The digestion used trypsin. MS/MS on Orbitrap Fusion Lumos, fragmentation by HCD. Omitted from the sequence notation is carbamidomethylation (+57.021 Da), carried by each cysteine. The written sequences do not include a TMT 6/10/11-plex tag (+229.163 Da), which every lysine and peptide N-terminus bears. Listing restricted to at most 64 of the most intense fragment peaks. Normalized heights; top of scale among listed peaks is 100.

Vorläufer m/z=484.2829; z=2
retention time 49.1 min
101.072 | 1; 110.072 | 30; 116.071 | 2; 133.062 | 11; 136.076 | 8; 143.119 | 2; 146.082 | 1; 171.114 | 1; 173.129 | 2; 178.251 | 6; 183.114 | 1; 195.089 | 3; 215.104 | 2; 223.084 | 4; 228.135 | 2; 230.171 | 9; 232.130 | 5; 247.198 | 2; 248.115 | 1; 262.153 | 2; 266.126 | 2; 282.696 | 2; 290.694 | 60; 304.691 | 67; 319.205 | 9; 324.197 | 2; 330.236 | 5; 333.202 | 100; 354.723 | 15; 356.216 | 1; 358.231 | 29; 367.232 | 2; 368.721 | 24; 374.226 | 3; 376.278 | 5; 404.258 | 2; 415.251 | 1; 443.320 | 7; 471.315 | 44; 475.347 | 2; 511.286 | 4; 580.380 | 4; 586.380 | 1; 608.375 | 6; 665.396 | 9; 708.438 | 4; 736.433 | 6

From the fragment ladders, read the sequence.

In neutral form, the 2+ precursor at m/z 484.2829 has a mass of 966.551 Da.

b series from the N-terminal end, starting value H+ (1.007):
b1 358.231: +357.224 = Q with the terminal +229.16
b2 471.315: +113.084 = L/I
b3 608.375: +137.060 = H
b4 665.396: +57.021 = G
b5 736.433: +71.037 = A
Remaining mass between the last b ion and MH+ - H2O: 213.11 = tentatively G + R, or N + V, order unknown

Combined: QLHGA{213.11}. These steps give only the mass of each gap. Each L may be isoleucine.

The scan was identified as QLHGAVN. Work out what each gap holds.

VN accounts for the 213.11 gap (calc. 213.111).
Peptide mass: 966.545 Da (calculated).

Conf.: 0.98
Identified fragments: {"101.072": "imm Q", "110.072": "imm H", "133.062": "y(1)", "143.119": "internal AV-CO", "171.114": "internal AV", "195.089": "internal HG", "215.104": "y(2)-NH3", "228.135": "internal GAV", "230.171": "intact tag", "232.130": "y(2)", "266.126": "internal HGA", "324.197": "b(4)-H2O²⁺", "330.236": "a(1)", "333.202": "b(4)²⁺", "358.231": "b(1)", "368.721": "b(5)²⁺", "443.320": "a(2)", "471.315": "b(2)", "580.380": "a(3)", "608.375": "b(3)", "665.396": "b(4)", "708.438": "a(5)", "736.433": "b(5)"}